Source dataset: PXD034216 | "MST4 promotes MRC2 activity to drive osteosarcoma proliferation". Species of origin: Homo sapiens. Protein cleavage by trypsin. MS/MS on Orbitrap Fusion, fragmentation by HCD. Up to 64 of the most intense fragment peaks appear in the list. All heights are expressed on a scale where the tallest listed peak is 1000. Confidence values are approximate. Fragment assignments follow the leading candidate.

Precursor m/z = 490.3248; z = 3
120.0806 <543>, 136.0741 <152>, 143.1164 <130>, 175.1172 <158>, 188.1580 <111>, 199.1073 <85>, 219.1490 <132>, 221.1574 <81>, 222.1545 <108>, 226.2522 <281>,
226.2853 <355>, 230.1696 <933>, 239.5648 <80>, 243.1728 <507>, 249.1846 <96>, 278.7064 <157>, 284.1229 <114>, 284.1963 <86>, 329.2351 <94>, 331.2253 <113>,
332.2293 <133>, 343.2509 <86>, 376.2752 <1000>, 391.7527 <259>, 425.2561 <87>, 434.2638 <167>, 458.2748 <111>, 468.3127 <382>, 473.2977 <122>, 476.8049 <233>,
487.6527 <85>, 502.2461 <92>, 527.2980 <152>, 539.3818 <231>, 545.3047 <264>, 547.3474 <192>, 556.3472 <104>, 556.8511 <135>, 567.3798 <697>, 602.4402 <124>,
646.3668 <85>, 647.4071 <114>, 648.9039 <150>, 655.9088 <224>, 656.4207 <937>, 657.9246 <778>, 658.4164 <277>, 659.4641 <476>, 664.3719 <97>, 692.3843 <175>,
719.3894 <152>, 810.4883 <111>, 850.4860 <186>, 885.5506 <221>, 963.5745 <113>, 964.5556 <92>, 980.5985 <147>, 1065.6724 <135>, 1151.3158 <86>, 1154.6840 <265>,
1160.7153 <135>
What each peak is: 376.2752 y1 +K[+229.1629], 602.4402 y3 +LL, 659.4641 y4 +G, 885.5506 y6 +PE, 329.2351 b1 +[+229.1629]-V, 243.1728 b2++ +R, 810.4883 b5 +VPE, 434.2638 b6++ +G, 980.5985 b7 +L, 547.3474 b8++ +L, 468.3127 b2-NH3, 567.3798 b3-NH3, 284.1963 b3-NH3++, 332.2293 b4-H2O++, 850.4860 b6-NH3, 425.2561 b6-H2O++, 963.5745 b7-NH3, 284.1229 internal PEG, 230.1696 whole tag
Proposed sequence: [+229.1629]-VRVPEGLLK[+229.1629] (0.99)
Chemical formula: C62[13C]8H123N15[15N]2O16
Theoretical neutral mass: 1467.9543 Da
Bonds covered: 7 of 8
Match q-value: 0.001
From protein: Threonylcarbamoyl-AMP synthase (YRDC, Q86U90)
Organism: Homo sapiens
Precursor neutral mass: 1467.953 Da
Order not fixed by the main ion series: P4-E5